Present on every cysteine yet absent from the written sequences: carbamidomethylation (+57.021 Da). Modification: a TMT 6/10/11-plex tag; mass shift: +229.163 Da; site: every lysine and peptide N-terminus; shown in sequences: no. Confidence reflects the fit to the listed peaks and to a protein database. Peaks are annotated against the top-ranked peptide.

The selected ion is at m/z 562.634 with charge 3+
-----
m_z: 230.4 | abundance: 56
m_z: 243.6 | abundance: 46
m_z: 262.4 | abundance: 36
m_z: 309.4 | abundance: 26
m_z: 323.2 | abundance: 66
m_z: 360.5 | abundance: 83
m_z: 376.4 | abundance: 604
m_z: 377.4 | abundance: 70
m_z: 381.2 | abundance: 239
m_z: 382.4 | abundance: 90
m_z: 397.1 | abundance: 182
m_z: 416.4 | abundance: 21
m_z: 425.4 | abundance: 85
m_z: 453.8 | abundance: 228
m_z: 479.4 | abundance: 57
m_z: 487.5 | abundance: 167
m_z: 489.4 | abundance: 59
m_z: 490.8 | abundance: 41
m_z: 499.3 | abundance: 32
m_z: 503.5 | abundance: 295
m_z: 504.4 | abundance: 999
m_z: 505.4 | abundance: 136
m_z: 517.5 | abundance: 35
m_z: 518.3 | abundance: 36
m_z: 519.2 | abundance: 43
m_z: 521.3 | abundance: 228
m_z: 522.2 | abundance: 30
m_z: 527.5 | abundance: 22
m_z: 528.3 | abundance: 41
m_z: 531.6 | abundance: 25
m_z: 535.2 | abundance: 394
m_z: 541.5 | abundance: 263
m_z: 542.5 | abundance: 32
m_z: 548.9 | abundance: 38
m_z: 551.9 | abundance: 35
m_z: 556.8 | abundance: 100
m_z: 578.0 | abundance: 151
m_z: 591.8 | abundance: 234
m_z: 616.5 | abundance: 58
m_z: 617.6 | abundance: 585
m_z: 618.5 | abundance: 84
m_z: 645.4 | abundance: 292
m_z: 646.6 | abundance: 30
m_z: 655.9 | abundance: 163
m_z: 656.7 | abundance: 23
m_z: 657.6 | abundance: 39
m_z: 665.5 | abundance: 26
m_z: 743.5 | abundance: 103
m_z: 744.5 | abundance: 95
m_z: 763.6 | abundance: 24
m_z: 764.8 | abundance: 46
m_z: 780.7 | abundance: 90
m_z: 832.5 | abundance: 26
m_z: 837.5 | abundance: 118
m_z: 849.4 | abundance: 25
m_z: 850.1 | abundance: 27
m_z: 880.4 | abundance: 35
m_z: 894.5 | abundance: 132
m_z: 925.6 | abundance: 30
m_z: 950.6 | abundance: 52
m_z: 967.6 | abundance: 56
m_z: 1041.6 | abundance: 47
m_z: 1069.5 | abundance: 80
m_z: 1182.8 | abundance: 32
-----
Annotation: [(504.4, "y2"), (376.4, "y1"), (617.6, "y3"), (535.2, "b7²⁺"), (645.4, "b3"), (591.8, "b8²⁺"), (521.3, "y7²⁺"), (453.8, "b6²⁺"), (397.1, "b4²⁺"), (487.5, "y2-NH3"), (505.4, "y2 iso1"), (894.5, "y6"), (837.5, "y5"), (556.8, "precursor-H2O³⁺"), (780.7, "y4"), (425.4, "b5²⁺"), (618.5, "y3 iso1"), (1069.5, "b7"), (1041.6, "y7"), (1182.8, "b8"), (646.6, "b3 iso1"), (309.4, "y3²⁺"), (849.4, "b5"), (763.6, "y4-NH3")]
Candidate peptides:
* M(ox)MHFGGYIQK [85%]
* MM(ox)HFGGYIQK [10%]
Localization is not certain.
PTMs: oxidation on M1; Explained intensity: 64%; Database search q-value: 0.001; Species: Mus musculus; Neutral mass: 1684.880 Da; Termini: one end was not made by the enzyme; Order not fixed by the main ion series: M1-H3

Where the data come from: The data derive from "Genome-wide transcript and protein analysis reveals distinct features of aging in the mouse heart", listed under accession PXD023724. Species of origin: Mus musculus. Cross-sectional aging study of hearts from genetically diverse Diversity Outbred mice at 6, 12 and 18 months of age, combining transcriptome and TMT proteome data to find age-related changes and genetic loci modulating them. Ten mice of mixed age and sex were labelled per TMT 10-plex batch, and each batch was fractionated. Conditions of this sample: strain: Diversity Outbred; material: heart; mixed in run: 10 mice of ages 6, 12 and 18 months, both sexes. Proteins were subjected to digestion with trypsin. Acquisition: CID on Orbitrap Fusion. Low-resolution MS/MS; allow 0.5 m/z on fragment masses.